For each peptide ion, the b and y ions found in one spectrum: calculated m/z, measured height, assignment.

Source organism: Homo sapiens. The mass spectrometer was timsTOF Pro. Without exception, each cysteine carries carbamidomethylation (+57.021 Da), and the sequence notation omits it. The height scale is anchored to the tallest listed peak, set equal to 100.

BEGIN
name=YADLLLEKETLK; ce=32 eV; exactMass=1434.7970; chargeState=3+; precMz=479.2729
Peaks
350.1347[91] b3
361.2445[79] y3
430.7580[96] y7++
463.2187[100] b4
487.3000[71] y8++
543.8421[56] y9++
601.3555[46] y10++
618.3821[38] y5
747.4247[75] y6
860.5088[59] y7
END

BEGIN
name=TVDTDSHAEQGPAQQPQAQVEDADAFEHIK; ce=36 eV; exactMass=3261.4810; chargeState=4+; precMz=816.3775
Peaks
526.2984[22] y4
587.7724[100] y10++
655.2864[87] b13++
744.4039[52] y6
783.3450[71] b15++
849.4101[96] y15++
859.4308[73] y7
895.9006[43] b17++
930.4680[6] y8
1045.4949[15] y9
1084.4541[38] b10
1141.4756[51] b11
END

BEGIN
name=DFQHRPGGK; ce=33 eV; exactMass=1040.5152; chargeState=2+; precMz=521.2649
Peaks
263.1026[61] b2
358.2085[100] y4
514.3096[57] y5
651.3685[56] y6
684.3212[40] b5
779.4271[65] y7
895.4169[57] b8
END

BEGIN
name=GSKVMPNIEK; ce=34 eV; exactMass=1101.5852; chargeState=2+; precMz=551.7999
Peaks
273.1557[77] b3
372.2242[63] b4
503.2646[70] b5
503.2824[48] y4
600.3351[100] y5
731.3756[75] y6
956.4870[92] b9
END

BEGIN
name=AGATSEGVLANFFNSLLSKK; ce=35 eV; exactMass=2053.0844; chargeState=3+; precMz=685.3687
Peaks
275.2078[100] y2
362.2398[41] y3
588.4079[10] y5
675.4399[81] y6
740.9297[68] y13++
769.4405[78] y14++
786.3992[66] b9
789.4828[19] y7
877.4778[81] y16++
936.5513[35] y8
963.5202[72] y18++
971.4792[40] b11
1083.6198[38] y9
1197.6626[60] y10
END

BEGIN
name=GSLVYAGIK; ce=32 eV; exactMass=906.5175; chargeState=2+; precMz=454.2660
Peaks
317.2183[50] y3
357.2133[92] b4
388.2554[100] y4
551.3188[65] y5
648.3351[34] b7
761.4192[68] b8
END

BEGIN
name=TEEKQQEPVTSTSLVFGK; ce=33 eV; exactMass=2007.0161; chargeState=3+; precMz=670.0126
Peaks
351.2027[94] y3
437.2010[92] b7++
450.2711[69] y4
488.2351[54] b4
535.2617[78] b9++
563.3552[100] y5
568.3215[85] y11++
629.3015[60] b11++
650.3872[60] y6
723.3414[72] b13++
744.3522[35] b6
751.4349[20] y7
760.9014[100] y14++
838.4669[83] y8
873.3948[46] b7
939.5146[88] y9
1038.5830[10] y10
1135.6357[45] y11
1170.5637[52] b10
1264.6783[56] y12
END

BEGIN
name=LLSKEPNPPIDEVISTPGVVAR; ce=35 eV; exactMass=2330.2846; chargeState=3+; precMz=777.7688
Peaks
571.3450[95] b5
598.3671[48] y6
602.8323[82] b11++
621.8381[51] y12++
667.3535[36] b12++
699.4148[83] y7
716.8878[100] b13++
773.4298[62] b14++
775.4329[88] y15++
782.4407[86] b7
786.4468[45] y8
816.9458[78] b15++
879.4935[40] b8
899.5309[79] y9
998.5993[77] y10
1089.6302[36] b10
1242.6688[60] y12
END

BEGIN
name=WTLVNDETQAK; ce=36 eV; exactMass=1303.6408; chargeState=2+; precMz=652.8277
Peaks
346.2085[91] y3
401.2183[100] b3
576.2988[33] y5
691.3257[67] y6
805.3687[100] y7
904.4371[72] y8
959.4469[80] b8
1017.5211[24] y9
1118.5688[49] y10
END

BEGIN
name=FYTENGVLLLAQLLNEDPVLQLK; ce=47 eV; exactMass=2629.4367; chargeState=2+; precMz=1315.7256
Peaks
655.2722[64] b5
697.4607[89] y6
712.2937[78] b6
812.4876[76] y7
924.4462[43] b8
1055.5731[100] y9
1168.6572[45] y10
1281.7413[63] y11
1575.8781[43] b14
END

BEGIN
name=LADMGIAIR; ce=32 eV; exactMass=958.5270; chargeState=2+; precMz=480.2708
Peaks
300.1554[22] b3
359.2401[53] y3
529.3456[52] y5
660.3862[100] y6
775.4131[40] y7
846.4502[63] y8
END